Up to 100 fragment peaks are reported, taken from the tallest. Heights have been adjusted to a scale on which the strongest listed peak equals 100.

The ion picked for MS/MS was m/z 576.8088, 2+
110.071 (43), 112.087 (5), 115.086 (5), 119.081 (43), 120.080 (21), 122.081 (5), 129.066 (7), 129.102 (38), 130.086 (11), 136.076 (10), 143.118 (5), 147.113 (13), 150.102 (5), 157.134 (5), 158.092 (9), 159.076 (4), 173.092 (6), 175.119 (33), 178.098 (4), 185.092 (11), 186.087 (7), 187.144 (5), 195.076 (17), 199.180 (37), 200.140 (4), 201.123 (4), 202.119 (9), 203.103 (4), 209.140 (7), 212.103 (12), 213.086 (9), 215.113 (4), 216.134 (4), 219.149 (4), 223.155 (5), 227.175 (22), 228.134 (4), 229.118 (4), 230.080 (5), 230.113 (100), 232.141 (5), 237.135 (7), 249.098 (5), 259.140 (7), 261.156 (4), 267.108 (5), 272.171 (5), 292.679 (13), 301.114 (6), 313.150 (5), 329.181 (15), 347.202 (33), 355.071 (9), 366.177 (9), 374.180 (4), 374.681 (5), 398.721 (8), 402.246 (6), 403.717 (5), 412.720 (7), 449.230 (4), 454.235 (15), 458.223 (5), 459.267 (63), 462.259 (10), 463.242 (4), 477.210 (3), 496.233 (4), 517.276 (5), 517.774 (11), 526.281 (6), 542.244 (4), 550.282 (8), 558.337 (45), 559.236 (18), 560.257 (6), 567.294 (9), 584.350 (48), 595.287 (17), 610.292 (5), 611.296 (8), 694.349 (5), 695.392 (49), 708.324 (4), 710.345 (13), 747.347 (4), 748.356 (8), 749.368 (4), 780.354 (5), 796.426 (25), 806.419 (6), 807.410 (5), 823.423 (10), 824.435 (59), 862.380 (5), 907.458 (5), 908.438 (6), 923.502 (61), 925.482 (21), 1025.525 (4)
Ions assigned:
* 175.119 = y1
* 232.141 = y2
* 402.246 = y4
* 459.267 = y5
* 558.337 = y6
* 695.392 = y7
* 824.435 = y8
* 412.720 = y8++
* 923.502 = y9
* 462.259 = y9++
* 526.281 = y10++
* 230.113 = b2
* 329.181 = b3
* 458.223 = b4
* 595.287 = b5
* 694.349 = b6
* 158.092 = y1-NH3
* 215.113 = y2-NH3
* 806.419 = y8-H2O
* 807.410 = y8-NH3
* 403.717 = y8-H2O++
* 517.276 = y10-H2O++
* 517.774 = y10-NH3++
* 212.103 = b2-H2O
* 213.086 = b2-NH3
* 202.119 = a2
* 200.140 = internal-QV-CO
* 201.123 = internal-VE-CO
* 209.140 = internal-HV-CO
* 228.134 = internal-QV
* 229.118 = internal-VE
* 237.135 = internal-HV
* 249.098 = internal-EH-H2O
* 267.108 = internal-EH
* 366.177 = internal-VEH
* 110.071 = immonium H
* 112.087 = immonium R-NH3
Candidate sequences:
1. TQVEHVGGLGR - 99%
Mass error: -1.4 ppm
Explained intensity: 50%
Backbone bonds with an ion: 9 of 10
Measured neutral mass: 1151.603 Da
Stretches of unproven order: G8-L9

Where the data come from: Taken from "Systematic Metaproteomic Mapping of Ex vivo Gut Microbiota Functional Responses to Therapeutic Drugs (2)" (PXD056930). The peptides result from digestion with trypsin. Acquisition details: instrument Orbitrap Exploris 480, fragmentation HCD.